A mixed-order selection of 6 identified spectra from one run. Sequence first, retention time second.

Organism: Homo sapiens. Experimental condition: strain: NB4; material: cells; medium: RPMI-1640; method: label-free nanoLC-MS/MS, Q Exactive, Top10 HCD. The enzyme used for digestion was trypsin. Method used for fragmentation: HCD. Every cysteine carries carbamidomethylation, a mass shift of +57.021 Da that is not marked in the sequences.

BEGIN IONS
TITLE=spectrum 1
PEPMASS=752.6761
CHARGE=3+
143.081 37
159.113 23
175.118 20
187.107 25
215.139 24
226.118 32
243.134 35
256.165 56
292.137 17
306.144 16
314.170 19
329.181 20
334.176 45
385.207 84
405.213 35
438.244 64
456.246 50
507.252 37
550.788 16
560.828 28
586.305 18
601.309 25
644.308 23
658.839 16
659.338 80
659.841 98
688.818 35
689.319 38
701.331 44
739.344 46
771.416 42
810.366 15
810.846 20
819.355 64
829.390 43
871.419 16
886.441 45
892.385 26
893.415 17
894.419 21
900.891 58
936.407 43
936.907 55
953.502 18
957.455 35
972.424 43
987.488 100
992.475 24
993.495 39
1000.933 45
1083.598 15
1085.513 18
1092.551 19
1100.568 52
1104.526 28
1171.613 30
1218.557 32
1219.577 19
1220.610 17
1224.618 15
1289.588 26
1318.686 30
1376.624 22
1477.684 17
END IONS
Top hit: [Carbamyl]-VIEAYCTSANFQQGHGSSTR
Certainty: 0.99
Explained peaks:
m/z 385.21: b3+
m/z 819.36: y15++
m/z 900.89: y16++
m/z 256.17: b2+
m/z 936.91: y17++ isotope
m/z 456.25: b4+
m/z 739.34: y14++
m/z 1000.93: y18++
m/z 701.33: y7+
m/z 829.39: y8+
m/z 936.41: y17++
m/z 689.32: y13++ isotope
m/z 507.25: y5+
m/z 143.08: b1+
m/z 957.46: y9+
m/z 243.13: internal-IE
m/z 688.82: y13++
m/z 1218.56: y11+
m/z 1104.53: y10+
m/z 1289.59: y12+
m/z 892.39: y16-NH3++
m/z 215.14: internal-IE-CO
m/z 644.31: y6+
m/z 1376.62: y13+
m/z 175.12: y1+
m/z 810.85: y15-NH3++
m/z 314.17: internal-IEA
m/z 1477.68: y14+
RT (min): 72.1

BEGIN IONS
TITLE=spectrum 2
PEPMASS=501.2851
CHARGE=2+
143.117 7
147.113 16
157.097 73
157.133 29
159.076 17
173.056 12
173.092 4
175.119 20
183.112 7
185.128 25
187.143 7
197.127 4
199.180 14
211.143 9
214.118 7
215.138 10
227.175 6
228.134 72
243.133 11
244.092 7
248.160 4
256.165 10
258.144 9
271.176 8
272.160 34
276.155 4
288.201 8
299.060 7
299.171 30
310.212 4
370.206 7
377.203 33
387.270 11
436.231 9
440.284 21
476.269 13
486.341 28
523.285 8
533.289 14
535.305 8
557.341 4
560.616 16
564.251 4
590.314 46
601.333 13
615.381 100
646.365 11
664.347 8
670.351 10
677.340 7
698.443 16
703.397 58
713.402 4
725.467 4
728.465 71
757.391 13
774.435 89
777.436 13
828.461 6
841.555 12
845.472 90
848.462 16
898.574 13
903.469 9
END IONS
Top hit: [Carbamyl]-LAALNVTEK
Certainty: 0.99
Explained peaks:
m/z 845.47: y8+
m/z 774.44: y7+
m/z 157.10: b1+
m/z 228.13: b2+
m/z 703.40: y6+
m/z 590.31: y5+
m/z 377.20: y3+
m/z 299.17: b3+
m/z 157.13: internal-AL-CO
m/z 185.13: internal-AL
m/z 147.11: y1+
m/z 476.27: y4+
m/z 256.17: internal-AAL
m/z 258.14: y2-H2O+
m/z 271.18: a3+
m/z 214.12: internal-NV
m/z 370.21: internal-AALN
m/z 276.16: y2+
Looks chimeric with: TGLIEVVLR/2 at m/z 500.31, with b2+ 159.08, y1+ 175.12, b3+ 272.16, y2+ 288.20, y3+ 387.27, y4+ 486.34, y5+ 615.38, y6+ 728.47, y7+ 841.56, y8+ 898.57
RT (min): 81.2

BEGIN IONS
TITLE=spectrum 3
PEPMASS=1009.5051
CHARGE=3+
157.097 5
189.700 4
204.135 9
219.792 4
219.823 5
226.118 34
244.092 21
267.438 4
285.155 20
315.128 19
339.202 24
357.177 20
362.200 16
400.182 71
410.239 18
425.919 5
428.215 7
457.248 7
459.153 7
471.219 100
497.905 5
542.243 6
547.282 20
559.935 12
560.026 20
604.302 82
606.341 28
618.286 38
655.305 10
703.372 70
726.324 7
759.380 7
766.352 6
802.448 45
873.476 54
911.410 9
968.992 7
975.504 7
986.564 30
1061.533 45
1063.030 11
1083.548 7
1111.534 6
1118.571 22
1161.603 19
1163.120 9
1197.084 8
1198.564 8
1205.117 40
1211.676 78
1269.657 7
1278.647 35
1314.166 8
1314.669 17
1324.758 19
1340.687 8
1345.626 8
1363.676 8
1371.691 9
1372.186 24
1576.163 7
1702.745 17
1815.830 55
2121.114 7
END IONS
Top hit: [Carbamyl]-LQDAFSSIGQSCHLDLPQIAVVGGQSAGK
Certainty: 0.99
Explained peaks:
m/z 471.22: b4+
m/z 604.30: y7+
m/z 1211.68: y13+
m/z 400.18: b3+
m/z 703.37: y8+
m/z 1815.83: b16+
m/z 873.48: y10+
m/z 802.45: y9+
m/z 1061.53: y21++
m/z 1205.12: y24++
m/z 618.29: b5+
m/z 1278.65: y25++
m/z 226.12: internal-PQ
m/z 986.56: y11+
m/z 606.34: y13++
m/z 1372.19: y27++ isotope
m/z 339.20: internal-LPQ
m/z 244.09: internal-QD
m/z 547.28: y6+
m/z 285.16: b2+
m/z 1161.60: y23++
m/z 315.13: internal-QDA
m/z 1324.76: y14+
m/z 410.24: internal-PQIA
m/z 1314.67: y26++ isotope
m/z 1702.75: b15+
m/z 362.20: y4+
m/z 1371.69: y27++
m/z 204.14: y2+
m/z 1314.17: y26++
m/z 1269.66: y25-H2O++
m/z 968.99: y19++
m/z 157.10: b1+
RT (min): 106.7

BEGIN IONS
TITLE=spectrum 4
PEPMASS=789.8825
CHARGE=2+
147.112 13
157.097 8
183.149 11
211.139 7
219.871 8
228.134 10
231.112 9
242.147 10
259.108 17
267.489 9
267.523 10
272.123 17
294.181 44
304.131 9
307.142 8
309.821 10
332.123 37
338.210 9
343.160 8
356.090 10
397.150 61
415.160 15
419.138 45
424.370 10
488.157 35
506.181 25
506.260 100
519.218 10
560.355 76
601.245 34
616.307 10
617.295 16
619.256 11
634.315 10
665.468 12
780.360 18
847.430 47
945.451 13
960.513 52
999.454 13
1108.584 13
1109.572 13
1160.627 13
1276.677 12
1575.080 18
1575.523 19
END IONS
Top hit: [Gln->pyro-Glu]-QFCSLLNVQPDFK
Certainty: 0.99
Explained peaks:
m/z 506.26: y4+
m/z 960.51: y8+
m/z 847.43: y7+
m/z 419.14: b3+
m/z 294.18: y2+
m/z 488.16: b4-H2O+
m/z 601.25: b5-H2O+
m/z 259.11: b2+
m/z 617.30: y5-NH3+
m/z 1160.63: y10+
m/z 147.11: y1+
m/z 945.45: b8+
m/z 619.26: b5+
m/z 616.31: y5-H2O+
m/z 228.13: internal-LN
m/z 634.32: y5+
m/z 231.11: a2+
RT (min): 109.0

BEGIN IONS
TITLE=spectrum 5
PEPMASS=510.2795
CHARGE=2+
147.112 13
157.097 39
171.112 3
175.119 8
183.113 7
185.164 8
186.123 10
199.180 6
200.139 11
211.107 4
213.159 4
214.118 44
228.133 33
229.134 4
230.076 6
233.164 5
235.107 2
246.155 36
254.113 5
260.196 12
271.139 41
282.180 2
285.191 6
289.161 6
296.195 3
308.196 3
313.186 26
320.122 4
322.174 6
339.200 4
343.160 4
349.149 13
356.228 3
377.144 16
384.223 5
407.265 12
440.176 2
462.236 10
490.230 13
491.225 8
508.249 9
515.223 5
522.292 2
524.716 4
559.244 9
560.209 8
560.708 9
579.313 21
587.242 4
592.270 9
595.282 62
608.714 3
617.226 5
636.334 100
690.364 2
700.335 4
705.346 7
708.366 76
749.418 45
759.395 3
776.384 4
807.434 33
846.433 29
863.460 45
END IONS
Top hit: [Carbamyl]-LNLGGDFIK
Certainty: 0.99
Explained peaks:
m/z 636.33: y6+
m/z 595.28: b6-H2O+
m/z 863.46: y8+
m/z 749.42: y7+
m/z 271.14: b2+
m/z 157.10: b1+
m/z 228.13: internal-NL
m/z 846.43: y8-NH3+
m/z 579.31: y5+
m/z 377.14: internal-GGDF
m/z 147.11: y1+
m/z 407.27: y3+
m/z 260.20: y2+
m/z 200.14: internal-NL-CO
m/z 230.08: internal-GGD
m/z 384.22: b3+
m/z 254.11: b2-NH3+
m/z 320.12: internal-GDF
m/z 343.16: internal-LGGD
m/z 356.23: a3+
m/z 171.11: internal-LG
m/z 522.29: y4+
RT (min): 95.7

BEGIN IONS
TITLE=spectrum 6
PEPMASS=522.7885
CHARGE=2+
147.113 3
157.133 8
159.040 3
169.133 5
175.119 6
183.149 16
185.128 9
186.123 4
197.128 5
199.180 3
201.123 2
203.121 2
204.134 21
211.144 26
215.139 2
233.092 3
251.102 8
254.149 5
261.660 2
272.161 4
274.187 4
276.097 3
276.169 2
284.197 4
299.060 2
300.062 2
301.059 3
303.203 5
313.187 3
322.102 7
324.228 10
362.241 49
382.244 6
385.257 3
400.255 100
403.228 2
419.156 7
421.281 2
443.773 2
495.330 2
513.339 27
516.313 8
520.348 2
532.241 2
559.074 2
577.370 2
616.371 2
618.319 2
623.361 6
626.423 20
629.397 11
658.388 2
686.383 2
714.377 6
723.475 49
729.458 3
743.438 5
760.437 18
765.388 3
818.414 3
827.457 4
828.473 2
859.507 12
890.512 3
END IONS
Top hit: [Carbamyl]-DYPLIPVGK
Certainty: 0.99
Explained peaks:
m/z 400.26: y4+
m/z 723.48: y7+
m/z 362.24: y7++
m/z 513.34: y5+
m/z 211.14: internal-PL
m/z 204.13: y2+
m/z 626.42: y6+
m/z 183.15: internal-PL-CO
m/z 324.23: internal-PLI
m/z 322.10: b2+
m/z 419.16: b3+
m/z 382.24: y4-H2O+
m/z 169.13: internal-PV-CO
m/z 303.20: y3+
m/z 254.15: internal-PVG
m/z 197.13: internal-PV
m/z 186.12: y2-H2O+
m/z 147.11: y1+
m/z 159.04: b1+
m/z 421.28: internal-PLIP
m/z 443.77: y8++
m/z 520.35: internal-PLIPV
m/z 577.37: internal-PLIPVG
m/z 532.24: b4+
RT (min): 87.1